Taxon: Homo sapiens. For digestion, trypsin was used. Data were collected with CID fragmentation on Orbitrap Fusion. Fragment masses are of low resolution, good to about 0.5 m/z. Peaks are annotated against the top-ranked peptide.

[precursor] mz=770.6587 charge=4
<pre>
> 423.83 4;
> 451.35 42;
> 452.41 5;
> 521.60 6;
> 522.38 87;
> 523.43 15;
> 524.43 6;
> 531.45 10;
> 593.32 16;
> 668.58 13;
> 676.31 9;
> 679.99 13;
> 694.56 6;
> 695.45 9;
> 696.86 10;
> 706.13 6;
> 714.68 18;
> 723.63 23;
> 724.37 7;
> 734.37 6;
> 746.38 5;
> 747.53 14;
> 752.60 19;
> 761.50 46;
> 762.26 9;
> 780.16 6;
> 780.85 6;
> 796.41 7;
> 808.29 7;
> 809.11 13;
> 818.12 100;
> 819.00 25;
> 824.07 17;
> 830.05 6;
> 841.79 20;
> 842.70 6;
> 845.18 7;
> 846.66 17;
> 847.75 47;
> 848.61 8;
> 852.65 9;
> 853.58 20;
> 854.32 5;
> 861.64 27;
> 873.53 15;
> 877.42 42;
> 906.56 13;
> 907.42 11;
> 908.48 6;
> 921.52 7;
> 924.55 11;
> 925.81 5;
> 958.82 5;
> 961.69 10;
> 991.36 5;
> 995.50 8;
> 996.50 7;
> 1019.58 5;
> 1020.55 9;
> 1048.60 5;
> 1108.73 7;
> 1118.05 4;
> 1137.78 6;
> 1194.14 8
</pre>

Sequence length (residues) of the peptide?
23 amino acid residues.

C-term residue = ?
That is lysine (K).

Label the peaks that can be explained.
451.35 y1
452.41 y1 isotope
522.38 y2
523.43 y2 isotope
531.45 b2
593.32 y3
679.99 y9++
694.56 y4
696.86 b11++
723.63 y10++
747.53 b4
752.60 b12-H2O++
761.50 b12++
780.16 y11++
809.11 b13-H2O++
818.12 b13++
846.66 b5
852.65 b14-H2O++
861.64 b14++
921.52 y14-H2O++
961.69 b6
1048.60 b7

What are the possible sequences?
[TMTpro]-LISEVDSDGDGEISFQEFLTAAK[TMTpro]
Assignment confidence: almost certain, 99%